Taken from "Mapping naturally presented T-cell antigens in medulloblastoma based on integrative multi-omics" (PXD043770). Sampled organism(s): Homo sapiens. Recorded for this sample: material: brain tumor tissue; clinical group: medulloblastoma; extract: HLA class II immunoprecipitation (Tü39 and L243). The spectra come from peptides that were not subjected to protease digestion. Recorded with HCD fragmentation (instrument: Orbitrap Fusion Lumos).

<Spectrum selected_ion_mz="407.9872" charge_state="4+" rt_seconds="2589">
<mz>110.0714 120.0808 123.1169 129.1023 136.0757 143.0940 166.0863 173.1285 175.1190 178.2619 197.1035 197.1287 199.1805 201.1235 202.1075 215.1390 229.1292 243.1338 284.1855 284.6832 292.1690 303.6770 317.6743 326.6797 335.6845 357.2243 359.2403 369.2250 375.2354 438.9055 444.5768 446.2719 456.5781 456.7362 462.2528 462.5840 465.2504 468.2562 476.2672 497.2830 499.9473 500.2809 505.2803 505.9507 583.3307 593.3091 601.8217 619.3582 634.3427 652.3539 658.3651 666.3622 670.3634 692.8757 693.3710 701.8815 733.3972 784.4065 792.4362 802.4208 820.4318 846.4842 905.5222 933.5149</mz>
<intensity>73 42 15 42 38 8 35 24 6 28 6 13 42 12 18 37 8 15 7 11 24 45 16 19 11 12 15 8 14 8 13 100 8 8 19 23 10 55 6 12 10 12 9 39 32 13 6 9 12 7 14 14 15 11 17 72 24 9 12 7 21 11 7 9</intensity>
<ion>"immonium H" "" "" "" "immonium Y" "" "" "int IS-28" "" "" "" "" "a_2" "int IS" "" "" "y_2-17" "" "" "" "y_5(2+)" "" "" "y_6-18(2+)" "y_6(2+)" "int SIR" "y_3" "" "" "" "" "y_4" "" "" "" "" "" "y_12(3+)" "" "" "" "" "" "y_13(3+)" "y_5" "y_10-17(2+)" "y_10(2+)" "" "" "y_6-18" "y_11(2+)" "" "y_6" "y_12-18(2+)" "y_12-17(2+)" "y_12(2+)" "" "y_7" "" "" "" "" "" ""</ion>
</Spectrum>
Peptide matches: {"IISIRVYNSHSLRA": 0.99}
Modified residues: none; Monoisotopic mass: 1627.9158 Da; Precursor mass error: +2.4 ppm; Matched intensity: 51%; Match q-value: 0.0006; Protein: Myoferlin (MYOF, Q9NZM1); Protein's organism: Homo sapiens